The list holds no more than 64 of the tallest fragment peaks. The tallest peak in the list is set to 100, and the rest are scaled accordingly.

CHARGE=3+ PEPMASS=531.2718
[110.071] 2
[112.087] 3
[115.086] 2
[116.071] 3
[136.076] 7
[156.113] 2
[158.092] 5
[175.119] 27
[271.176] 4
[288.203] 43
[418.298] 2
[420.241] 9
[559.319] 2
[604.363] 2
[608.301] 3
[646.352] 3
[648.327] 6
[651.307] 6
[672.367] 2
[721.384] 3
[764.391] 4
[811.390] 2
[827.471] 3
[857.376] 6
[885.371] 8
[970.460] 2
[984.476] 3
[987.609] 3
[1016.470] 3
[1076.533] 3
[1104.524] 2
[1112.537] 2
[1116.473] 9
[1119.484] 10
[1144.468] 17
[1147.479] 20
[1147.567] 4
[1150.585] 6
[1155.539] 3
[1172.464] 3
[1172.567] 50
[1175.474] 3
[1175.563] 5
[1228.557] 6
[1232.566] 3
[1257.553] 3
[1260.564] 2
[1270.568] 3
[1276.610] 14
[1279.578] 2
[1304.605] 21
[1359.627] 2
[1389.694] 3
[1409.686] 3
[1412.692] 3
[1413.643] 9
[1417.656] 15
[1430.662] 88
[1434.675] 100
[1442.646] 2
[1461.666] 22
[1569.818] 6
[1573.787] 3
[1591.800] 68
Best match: not identified

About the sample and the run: Source species: Rattus norvegicus. Recorded for this sample: material: hippocampus; time: aged (70 weeks old at start); tmt mix: ethanol gavage and water gavage rats; fraction: 16. The protease used was trypsin. Acquisition instrument: Q Exactive HF.